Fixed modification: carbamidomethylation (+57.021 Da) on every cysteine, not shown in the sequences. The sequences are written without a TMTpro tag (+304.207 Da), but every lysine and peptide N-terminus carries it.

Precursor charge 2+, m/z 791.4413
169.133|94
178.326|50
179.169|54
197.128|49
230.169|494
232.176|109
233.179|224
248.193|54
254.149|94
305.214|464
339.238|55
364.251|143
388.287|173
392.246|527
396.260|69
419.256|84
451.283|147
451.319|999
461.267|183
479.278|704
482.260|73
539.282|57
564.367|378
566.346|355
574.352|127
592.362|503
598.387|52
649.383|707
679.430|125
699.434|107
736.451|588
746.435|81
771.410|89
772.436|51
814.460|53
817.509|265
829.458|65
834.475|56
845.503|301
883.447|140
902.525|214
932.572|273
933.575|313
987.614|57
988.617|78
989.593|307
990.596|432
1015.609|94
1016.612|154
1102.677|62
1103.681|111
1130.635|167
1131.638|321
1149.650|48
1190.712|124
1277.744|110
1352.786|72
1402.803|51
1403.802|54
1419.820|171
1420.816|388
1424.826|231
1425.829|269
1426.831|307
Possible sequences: {"NTTFDTFK": "fairly confident"}
Molecular formula: C60[13C]14H114N12[15N]4O21
Theoretical neutral mass: 1580.8696 Da
Mass error: -1.0 ppm
Bond coverage: 5 of 7
Source protein: ATP-dependent RNA helicase DHX8 (DHX8, Q14562)
Location: 60-67
Observed mass: 1580.868 Da
Order not fixed by the main ion series: T2-F4
Peaks accounted for: 305.21 -> cleaved tag, 419.26 -> b1, 451.32 -> y1, 598.39 -> y2, 699.43 -> y3, 814.46 -> y4, 883.45 -> b5

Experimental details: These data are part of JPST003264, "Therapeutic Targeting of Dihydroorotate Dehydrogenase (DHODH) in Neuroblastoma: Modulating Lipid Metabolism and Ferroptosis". The biological material was derived from Homo sapiens. Conditions of this sample: strain: SK-N-BE(2)C; material: cells; medium: DMEM with 10% fetal bovine serum; mixed conditions: Regorafenib vs DMSO vehicle, DHODH shRNA knockdown vs LacZ control; fraction: fraction 7. The digesting enzyme was trypsin. Run on Orbitrap Fusion Lumos, fragmented with HCD.